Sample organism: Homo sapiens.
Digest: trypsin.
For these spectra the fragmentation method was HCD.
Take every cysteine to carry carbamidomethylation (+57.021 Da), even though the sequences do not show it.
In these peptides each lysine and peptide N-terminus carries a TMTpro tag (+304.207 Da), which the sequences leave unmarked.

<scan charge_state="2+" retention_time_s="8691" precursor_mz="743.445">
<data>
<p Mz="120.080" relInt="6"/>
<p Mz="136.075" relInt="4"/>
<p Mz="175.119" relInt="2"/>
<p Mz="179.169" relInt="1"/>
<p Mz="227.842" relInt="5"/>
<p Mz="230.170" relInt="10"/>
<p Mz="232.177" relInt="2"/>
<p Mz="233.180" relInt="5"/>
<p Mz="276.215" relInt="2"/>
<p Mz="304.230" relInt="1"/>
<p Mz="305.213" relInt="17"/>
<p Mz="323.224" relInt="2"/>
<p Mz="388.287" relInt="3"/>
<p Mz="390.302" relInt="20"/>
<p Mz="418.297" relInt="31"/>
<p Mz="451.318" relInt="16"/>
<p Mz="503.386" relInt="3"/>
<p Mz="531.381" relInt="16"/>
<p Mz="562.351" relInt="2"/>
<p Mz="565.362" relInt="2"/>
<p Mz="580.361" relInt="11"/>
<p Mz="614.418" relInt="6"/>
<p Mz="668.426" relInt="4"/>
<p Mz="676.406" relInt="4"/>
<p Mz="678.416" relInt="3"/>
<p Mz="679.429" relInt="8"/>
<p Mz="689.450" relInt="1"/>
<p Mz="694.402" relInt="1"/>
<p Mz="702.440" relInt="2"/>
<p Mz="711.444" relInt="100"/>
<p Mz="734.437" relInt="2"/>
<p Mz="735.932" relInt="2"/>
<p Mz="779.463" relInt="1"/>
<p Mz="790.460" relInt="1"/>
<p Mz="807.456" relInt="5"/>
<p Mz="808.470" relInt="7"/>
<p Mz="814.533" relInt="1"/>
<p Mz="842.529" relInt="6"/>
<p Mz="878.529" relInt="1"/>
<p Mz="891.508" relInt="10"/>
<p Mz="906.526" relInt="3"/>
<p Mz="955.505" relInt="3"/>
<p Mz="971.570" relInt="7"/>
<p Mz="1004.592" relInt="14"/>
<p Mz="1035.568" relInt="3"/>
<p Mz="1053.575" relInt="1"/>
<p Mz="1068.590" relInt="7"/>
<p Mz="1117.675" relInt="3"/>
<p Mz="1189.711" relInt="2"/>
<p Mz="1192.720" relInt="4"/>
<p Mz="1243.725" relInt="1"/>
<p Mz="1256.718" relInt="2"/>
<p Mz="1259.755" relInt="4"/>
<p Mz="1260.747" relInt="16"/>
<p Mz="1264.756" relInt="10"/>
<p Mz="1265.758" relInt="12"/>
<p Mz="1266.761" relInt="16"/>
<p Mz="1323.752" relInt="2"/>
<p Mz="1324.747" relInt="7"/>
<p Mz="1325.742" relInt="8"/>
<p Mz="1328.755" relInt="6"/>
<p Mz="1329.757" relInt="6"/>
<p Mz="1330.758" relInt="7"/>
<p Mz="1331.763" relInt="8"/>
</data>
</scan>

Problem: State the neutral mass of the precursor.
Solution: Subtract 1.00728 from the m/z and multiply the result by 2: 1484.875 Da.

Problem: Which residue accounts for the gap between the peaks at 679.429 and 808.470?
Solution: Subtraction gives 129.041, which matches the residue mass of glutamate (E) (129.043).

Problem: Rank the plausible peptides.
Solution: ILM(ox)EVEK
Est. probability: 0.99
Next best: none found

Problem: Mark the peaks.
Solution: 451.32 y_1, 580.36 y_2, 679.43 y_3, 808.47 y_4, 955.51 y_5, 1068.59 y_6, 418.30 b_1, 531.38 b_2, 678.42 b_3, 807.46 b_4, 906.53 b_5, 1035.57 b_6, 562.35 y_2-H2O, 790.46 y_4-H2O, 891.51 y_5-CH4SO, 1004.59 y_6-CH4SO, 614.42 b_3-CH4SO, 842.53 b_5-CH4SO, 971.57 b_6-CH4SO, 390.30 a_1, 503.39 a_2, 779.46 a_4, 878.53 a_5, 711.44 precursor-CH4SO++, 734.44 precursor-H2O++, 305.21 cleaved tag

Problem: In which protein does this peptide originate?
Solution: Putative RNA-binding protein Luc7-like 1 (LUC7L, Q9NQ29), residues 155 to 161.

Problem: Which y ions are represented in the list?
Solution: y1, y2, y3, y4, y5 and y6.

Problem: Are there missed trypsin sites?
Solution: Missed cleavages: none.

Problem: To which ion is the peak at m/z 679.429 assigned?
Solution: Ion: y_3. m/z: 679.429. Corresponds to the last 3 residues (VEK), charge 1+.